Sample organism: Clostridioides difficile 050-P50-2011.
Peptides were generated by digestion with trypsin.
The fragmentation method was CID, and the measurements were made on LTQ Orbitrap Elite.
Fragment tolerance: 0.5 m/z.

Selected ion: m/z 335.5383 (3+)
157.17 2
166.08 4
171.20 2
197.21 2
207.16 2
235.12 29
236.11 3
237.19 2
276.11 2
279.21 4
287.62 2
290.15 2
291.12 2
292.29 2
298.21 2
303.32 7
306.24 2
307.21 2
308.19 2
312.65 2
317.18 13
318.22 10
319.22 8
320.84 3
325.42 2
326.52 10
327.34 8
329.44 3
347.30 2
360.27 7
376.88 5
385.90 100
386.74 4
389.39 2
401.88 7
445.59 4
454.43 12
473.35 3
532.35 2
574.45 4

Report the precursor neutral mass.
1003.593 Da; that is (m/z − 1.00728) times 3.

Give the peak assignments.
303.32: y2 | 360.27: y3 | 473.35: y4 | 574.45: y5 | 385.90: y7^2 | 454.43: y8^2 | 235.12: b2 | 532.35: b5

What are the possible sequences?
PHPVTIGKR
How sure: 99%

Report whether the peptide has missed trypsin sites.
1 altogether: after K8.

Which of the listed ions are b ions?
b2 and b5.

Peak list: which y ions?
y2, y3, y4, y5, y7 and y8.

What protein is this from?
DNA-directed RNA polymerase subunit beta (rpoB, Q18CF1), residues 2 to 10.